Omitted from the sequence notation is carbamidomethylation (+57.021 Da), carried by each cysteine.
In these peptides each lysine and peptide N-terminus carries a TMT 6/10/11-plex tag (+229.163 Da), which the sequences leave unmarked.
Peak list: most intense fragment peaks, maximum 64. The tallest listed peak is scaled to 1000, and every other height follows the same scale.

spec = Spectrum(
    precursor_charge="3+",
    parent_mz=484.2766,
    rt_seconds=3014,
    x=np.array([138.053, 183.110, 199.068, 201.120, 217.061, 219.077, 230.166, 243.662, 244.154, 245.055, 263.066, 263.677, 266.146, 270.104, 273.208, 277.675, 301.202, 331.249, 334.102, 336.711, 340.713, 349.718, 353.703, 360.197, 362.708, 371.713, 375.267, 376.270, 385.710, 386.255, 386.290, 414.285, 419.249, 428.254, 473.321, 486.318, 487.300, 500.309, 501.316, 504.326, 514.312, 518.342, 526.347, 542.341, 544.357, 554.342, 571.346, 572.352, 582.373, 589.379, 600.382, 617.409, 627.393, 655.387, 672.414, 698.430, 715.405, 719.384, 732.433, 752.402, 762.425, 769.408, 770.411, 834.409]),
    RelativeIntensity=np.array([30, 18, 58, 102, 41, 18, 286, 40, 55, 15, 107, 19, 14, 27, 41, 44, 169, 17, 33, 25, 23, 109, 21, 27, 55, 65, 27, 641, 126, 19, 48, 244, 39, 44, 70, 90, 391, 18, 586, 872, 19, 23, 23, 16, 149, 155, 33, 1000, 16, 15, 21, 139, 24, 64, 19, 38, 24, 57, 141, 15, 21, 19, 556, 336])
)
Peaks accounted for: 376.270: y1+ +K, 504.326: y2+ +Q, 617.409: y3+ +L, 732.433: y4+ +D, 301.202: b1+ +A, 414.285: b2+ +L, 501.316: b3+ +S, 572.352: b4+ +A, 719.384: b5+ +M[Oxidation], 834.409: b6+ +D, 486.318: y2-H2O+, 487.300: y2-NH3+, 244.154: y2-NH3++, 600.382: y3-NH3+, 715.405: y4-NH3+, 554.342: b4-H2O+, 655.387: b5-CH4SO+, 770.411: b6-CH4SO+, 273.208: a1+, 386.290: a2+, 473.321: a3+, 544.357: a4+, 183.110: int LS-H2O, 201.120: int LS, 219.077: int AM[Oxidation], 263.066: int M[Oxidation]D, 334.102: int AM[Oxidation]D, 230.166: intact tag
Likeliest peptide: ALSAM[Oxidation]DLQK
Match probability: 99%
PTMs: oxidation on M5
Theoretical neutral mass: 1449.8267 Da
Error: -12.9 ppm
Share of listed intensity explained: 84%
Backbone bonds with an ion: 8 of 8
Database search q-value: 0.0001
Neutral mass: 1449.808 Da
Order not shown by the fragments: none

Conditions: This sample is of Mus musculus origin. Experimental condition: run type: fraction series; material: striatum; mixed conditions: vehicle + L-dopa and sitagliptin + L-dopa; fraction: fraction 01. Digestion of the proteins employed trypsin. Acquired on Orbitrap Exploris 240 with HCD.